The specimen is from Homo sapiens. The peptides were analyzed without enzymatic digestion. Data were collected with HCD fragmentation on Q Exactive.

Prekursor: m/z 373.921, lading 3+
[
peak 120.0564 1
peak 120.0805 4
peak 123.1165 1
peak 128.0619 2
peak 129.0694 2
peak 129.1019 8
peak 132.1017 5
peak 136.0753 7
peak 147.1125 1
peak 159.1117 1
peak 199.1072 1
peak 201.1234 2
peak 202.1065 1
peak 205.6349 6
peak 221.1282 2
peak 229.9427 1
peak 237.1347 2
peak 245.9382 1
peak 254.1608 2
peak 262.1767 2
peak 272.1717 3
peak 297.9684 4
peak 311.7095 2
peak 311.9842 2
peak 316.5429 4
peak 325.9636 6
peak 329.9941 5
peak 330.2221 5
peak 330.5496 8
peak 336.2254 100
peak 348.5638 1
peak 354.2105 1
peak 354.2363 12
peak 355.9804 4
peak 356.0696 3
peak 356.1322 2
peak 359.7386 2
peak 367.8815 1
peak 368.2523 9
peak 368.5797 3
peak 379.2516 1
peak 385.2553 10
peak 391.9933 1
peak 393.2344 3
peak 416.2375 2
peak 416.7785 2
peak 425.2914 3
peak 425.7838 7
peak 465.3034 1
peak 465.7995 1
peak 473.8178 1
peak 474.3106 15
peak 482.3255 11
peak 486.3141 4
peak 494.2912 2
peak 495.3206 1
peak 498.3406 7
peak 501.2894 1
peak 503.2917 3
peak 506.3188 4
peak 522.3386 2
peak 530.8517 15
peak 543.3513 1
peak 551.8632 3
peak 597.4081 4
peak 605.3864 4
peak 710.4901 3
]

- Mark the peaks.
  {"132.1017": "y1 +L", "385.2553": "y3 +PR", "498.3406": "y4 +L", "597.4081": "y5 +V", "710.4901": "y6 +L", "482.3255": "y8 2+ +PR", "254.1608": "b2 +RP", "205.6349": "b3 2+ +R", "262.1767": "b4 2+ +L", "311.7095": "b5 2+ +V", "368.2523": "b6 2+ +L", "416.7785": "b7 2+ +P", "473.8178": "y8-NH3 2+", "237.1347": "b2-NH3", "393.2344": "b3-NH3", "506.3188": "b4-NH3", "605.3864": "b5-NH3", "359.7386": "b6-NH3 2+", "486.3141": "b8-NH3 2+"}

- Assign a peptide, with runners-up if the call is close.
  RPRLVLPRL
Posterior probability: 0.99

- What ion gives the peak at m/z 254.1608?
  mz=254.1608; ion=b2; description=the first 2 residues (RP), charge 1+

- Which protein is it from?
  Polycystin-1 (PKD1, P98161), residues 2213 to 2221.

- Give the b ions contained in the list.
  b2, b3, b4, b5, b6 and b7.